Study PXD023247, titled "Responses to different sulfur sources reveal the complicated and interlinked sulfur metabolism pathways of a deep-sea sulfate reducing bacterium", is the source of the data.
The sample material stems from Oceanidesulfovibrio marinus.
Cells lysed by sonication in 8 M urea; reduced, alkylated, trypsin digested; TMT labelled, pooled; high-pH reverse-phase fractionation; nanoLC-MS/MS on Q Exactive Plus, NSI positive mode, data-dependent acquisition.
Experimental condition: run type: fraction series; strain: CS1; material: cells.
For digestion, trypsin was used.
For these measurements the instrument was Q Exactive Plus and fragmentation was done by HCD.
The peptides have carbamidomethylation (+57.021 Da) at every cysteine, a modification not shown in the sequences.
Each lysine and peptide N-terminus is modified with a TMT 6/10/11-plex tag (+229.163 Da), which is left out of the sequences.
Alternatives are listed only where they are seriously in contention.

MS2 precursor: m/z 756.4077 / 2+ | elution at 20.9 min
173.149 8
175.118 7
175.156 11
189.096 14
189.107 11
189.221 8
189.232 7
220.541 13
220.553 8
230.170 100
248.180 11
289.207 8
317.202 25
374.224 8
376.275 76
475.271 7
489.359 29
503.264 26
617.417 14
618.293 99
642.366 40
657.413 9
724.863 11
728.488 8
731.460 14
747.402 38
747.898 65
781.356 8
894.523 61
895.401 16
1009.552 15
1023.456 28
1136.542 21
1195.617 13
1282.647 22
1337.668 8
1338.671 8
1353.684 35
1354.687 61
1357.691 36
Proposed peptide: SGEDYNQLK (0.99)
Chemical formula: C60[13C]8H108N14[15N]2O22
Calculated monoisotopic mass: 1510.8033 Da
Matched intensity: 67%
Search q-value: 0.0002
Source protein: Trigger factor (tig, A0A6P1ZGE1)
Position in protein: 386-394
Precursor neutral mass: 1510.801 Da
Ions assigned: [(230.170, "intact tag"), (289.207, "a(1)"), (317.202, "b(1)"), (374.224, "b(2)"), (376.275, "y(1)"), (475.271, "a(3)"), (489.359, "y(2)"), (503.264, "b(3)"), (617.417, "y(3)"), (618.293, "b(4)"), (731.460, "y(4)"), (747.402, "precursor-H2O++"), (747.898, "precursor-NH3++"), (781.356, "b(5)"), (894.523, "y(5)"), (895.401, "b(6)"), (1009.552, "y(6)"), (1023.456, "b(7)"), (1136.542, "b(8)"), (1195.617, "y(8)")]